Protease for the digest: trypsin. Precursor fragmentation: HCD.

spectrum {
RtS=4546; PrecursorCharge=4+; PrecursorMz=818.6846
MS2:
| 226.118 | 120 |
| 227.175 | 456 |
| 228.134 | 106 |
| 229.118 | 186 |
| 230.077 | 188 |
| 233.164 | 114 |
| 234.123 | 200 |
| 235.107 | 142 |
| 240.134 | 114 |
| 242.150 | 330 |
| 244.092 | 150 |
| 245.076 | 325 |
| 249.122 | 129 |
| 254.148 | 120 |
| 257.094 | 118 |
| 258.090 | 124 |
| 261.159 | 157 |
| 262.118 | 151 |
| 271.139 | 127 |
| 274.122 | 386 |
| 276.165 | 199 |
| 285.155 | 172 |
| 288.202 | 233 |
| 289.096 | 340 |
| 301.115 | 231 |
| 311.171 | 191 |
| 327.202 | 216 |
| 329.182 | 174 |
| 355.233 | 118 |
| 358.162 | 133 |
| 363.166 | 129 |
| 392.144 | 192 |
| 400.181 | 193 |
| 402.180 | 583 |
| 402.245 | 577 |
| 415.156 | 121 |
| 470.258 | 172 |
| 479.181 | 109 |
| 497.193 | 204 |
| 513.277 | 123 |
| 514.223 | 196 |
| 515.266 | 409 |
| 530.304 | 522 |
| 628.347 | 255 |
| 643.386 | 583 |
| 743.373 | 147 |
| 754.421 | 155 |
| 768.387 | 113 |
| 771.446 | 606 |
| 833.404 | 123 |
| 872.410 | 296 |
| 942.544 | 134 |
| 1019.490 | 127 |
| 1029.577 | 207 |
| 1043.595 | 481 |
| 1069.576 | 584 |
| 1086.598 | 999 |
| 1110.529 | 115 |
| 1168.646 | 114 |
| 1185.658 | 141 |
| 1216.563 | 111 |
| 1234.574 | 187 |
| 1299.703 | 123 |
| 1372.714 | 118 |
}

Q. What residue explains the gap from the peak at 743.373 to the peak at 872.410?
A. The observed gap, 129.037, agrees with the residue mass of glutamate (E), 129.043.

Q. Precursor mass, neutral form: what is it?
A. From (m/z − 1.00728) × 4 we get 3270.709 Da.

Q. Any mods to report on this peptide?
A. The answer is yes: carbamidomethylation on C2 and carbamylation on K22.

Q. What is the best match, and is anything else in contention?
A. LC(cam)QLLDEFSQILIVNADNVGSK(carb)QLQNIR, 90%

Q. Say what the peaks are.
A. y9 at 1086.598 | y6 at 771.446 | y9-17 at 1069.576 | b3 at 402.180 | y5 at 643.386 | y3 at 402.245 | y4 at 530.304 | internal LL at 227.175 | b4 at 515.266 | b2 at 274.122 | internal C(cam)Q at 289.096 | internal QL at 242.150 | internal DE at 245.076 | b7 at 872.410 | b5 at 628.347 | y2 at 288.202 | internal NAD at 301.115 | internal IVN at 327.202 | y8 at 1029.577 | internal VNAD at 400.181 | internal DEF at 392.144 | internal SQI-18 at 311.171 | internal DN at 230.077 | b10 at 1234.574 | internal LD at 229.118 | internal SQI at 329.182 | internal VNA at 285.155 | internal QLLD at 470.258 | y6-17 at 754.421 | b6 at 743.373 | internal FS at 235.107 | y10 at 1185.658 | y7 at 942.544 | internal LDE at 358.162 | internal FSQ at 363.166 | internal NVG at 271.139 | b8 at 1019.490 | y4-17 at 513.277 | y11 at 1299.703 | internal NADN at 415.156 | internal QLL at 355.233 | y10-17 at 1168.646 | b10-18 at 1216.563 | internal NI at 228.134

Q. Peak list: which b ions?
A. b2, b3, b4, b5, b6, b7, b8 and b10.